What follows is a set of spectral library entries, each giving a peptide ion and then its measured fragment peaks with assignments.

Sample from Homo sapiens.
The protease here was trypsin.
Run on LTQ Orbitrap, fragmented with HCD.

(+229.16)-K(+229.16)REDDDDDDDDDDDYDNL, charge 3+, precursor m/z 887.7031
#1 102.055 -> 11.6 immonium E
#2 136.076 -> 73.4 immonium Y
#3 138.055 -> 16.4
#4 173.506 -> 30.3
#5 204.086 -> 11.3
#6 229.118 -> 14.4 y2-NH3
#7 230.077 -> 15.4 int(DN)
#8 230.170 -> 28.7 whole tag
#9 231.061 -> 13.5 int(DD)
#10 241.081 -> 12.4
#11 246.145 -> 14.1 y2
#12 251.102 -> 12.8 int(DY-CO)
#13 279.097 -> 14.5 int(DY)
#14 376.276 -> 30.4
#15 494.301 -> 29.0 b4^2+
#16 521.582 -> 16.3
#17 551.817 -> 31.8 b5^2+
#18 559.925 -> 16.7
#19 598.267 -> 11.1
#20 609.330 -> 40.3 b6^2+
#21 636.607 -> 14.6
#22 666.842 -> 49.9 b7^2+
#23 669.285 -> 10.6
#24 674.950 -> 23.8
#25 707.289 -> 21.3
#26 713.293 -> 62.1
#27 724.354 -> 42.8 b8^2+
#28 781.866 -> 40.4 b9^2+
#29 839.382 -> 44.3 b10^2+
#30 855.425 -> 12.6
#31 896.899 -> 32.7 b11^2+
#32 924.510 -> 14.0
#33 954.408 -> 34.2 b12^2+
#34 1011.917 -> 28.7 b13^2+
#35 1060.432 -> 16.5 b14-H2O^2+
#36 1068.941 -> 14.5
#37 1069.436 -> 100.0 b14^2+
#38 1208.986 -> 27.3
#39 1257.496 -> 9.9
#40 1265.991 -> 14.8
Confidence in the match: secure, 99%